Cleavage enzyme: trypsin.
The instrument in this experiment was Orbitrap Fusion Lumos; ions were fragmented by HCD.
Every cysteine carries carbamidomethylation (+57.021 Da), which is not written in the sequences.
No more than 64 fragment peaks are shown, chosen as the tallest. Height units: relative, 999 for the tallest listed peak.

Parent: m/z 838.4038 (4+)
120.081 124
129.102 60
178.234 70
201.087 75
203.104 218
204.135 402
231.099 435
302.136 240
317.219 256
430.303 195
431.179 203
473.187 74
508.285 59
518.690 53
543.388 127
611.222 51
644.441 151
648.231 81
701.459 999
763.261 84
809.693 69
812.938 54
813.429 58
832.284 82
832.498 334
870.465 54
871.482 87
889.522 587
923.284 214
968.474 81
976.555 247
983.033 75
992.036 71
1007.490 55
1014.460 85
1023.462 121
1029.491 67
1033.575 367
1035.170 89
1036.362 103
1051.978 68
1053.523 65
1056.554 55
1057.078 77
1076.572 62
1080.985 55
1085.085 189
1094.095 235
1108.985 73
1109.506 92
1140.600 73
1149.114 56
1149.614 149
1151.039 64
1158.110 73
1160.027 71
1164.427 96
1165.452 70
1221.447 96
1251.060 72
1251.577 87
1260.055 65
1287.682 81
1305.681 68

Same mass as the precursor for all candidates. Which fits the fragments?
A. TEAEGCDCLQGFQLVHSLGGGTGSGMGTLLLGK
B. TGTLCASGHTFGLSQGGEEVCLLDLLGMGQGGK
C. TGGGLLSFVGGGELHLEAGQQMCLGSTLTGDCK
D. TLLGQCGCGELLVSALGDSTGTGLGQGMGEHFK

The answer is TEAEGCDCLQGFQLVHSLGGGTGSGMGTLLLGK, option A.

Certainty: 0.99
Fragment ions: 120.081: imm. F | 129.102: y1-H2O | 201.087: internal EA | 203.104: a2 | 204.135: y2 | 231.099: b2 | 302.136: b3 | 317.219: y3 | 430.303: y4 | 431.179: b4 | 508.285: y11-H2O^2 | 543.388: y5 | 644.441: y6 | 648.231: b6 | 701.459: y7 | 763.261: b7 | 812.938: y18-H2O^2 | 813.429: y18-NH3^2 | 832.498: y8 | 871.482: y19^2 | 889.522: y9 | 923.284: b8 | 976.555: y10 | 983.033: y21-H2O^2 | 992.036: y21^2 | 1014.460: b18-H2O^2 | 1023.462: b18^2 | 1033.575: y11 | 1036.362: b9 | 1051.978: b19^2 | 1057.078: y22-NH3^2 | 1085.085: y23-H2O^2 | 1094.095: y23^2 | 1108.985: b21^2 | 1149.114: y24-H2O^2 | 1149.614: y24-NH3^2 | 1158.110: y24^2 | 1164.427: b10 | 1221.447: b11 | 1251.060: b25-H2O^2 | 1260.055: b25^2 | 1287.682: y15-H2O | 1305.681: y15